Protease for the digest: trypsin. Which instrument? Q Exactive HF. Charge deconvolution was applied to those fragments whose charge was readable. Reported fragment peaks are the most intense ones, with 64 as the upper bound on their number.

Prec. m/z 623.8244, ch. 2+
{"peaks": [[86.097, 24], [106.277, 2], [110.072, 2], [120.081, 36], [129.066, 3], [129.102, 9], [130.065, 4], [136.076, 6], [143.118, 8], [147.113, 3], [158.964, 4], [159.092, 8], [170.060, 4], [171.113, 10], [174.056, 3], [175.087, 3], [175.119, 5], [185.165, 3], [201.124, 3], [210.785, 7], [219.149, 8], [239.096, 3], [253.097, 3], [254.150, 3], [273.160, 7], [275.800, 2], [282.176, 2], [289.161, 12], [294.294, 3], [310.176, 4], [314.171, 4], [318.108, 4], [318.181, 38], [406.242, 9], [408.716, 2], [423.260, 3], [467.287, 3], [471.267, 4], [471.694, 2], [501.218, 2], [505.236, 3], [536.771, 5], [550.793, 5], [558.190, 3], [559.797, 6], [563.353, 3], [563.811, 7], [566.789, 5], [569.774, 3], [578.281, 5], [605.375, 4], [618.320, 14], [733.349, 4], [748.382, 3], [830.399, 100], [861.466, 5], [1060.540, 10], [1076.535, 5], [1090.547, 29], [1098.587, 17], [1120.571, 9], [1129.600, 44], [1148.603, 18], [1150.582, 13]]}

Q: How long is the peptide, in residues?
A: Its length is 11 residues.

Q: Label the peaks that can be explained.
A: 175.119 [y1], 289.161 [y2], 505.236 [y4], 618.320 [y5], 733.349 [y6], 830.399 [y7], 1076.535 [y9], 171.113 [b2], 318.181 [b3], 143.118 [a2], 86.097 [imm. L/I], 120.081 [imm. F]

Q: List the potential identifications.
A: GIFVPDITDNR [very strong]

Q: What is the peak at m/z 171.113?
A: For m/z 171.113, the assignment is b2: the first 2 residues (GI), charge 1+.

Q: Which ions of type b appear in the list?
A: b2 and b3.